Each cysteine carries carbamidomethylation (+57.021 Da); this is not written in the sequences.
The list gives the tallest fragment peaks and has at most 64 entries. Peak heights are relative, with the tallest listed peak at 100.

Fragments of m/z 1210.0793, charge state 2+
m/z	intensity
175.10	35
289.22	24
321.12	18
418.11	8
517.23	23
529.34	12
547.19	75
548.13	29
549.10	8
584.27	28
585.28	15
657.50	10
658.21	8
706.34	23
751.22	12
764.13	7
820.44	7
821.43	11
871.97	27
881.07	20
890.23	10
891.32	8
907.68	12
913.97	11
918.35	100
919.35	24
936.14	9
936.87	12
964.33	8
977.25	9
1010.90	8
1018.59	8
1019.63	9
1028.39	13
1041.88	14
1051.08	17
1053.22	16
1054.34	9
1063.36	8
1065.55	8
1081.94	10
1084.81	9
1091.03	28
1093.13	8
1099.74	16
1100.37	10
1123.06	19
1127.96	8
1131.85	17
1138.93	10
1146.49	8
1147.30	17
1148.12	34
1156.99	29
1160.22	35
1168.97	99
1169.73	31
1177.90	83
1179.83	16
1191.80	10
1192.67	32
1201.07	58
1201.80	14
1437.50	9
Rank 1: LGESYRPDGMRPM[+15.9949]PIGEVENR (55%) / LGESYRPDGM[+15.9949]RPMPIGEVENR (30%)
Protein match: Uncharacterized protein (SPN3US_0060, G5DEF3); Protein's organism: Salmonella phage
Ion assignments (first sequence):
y1: 175.10
y2: 289.22
y3: 418.11
y4: 517.23
y11++: 657.50
b6: 706.34
b8: 918.35
b8 13C: 919.35
b20++: 1123.06
prec-H2O++: 1201.07

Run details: The sample was obtained from Salmonella phage SPN3US. Sample details: material: cells; medium: M9CA medium with glucose. Proteins were proteolysed with trypsin. The mass spectrometer used for acquisition was Orbitrap Fusion Lumos. Fragment m/z values are accurate only to about 0.5.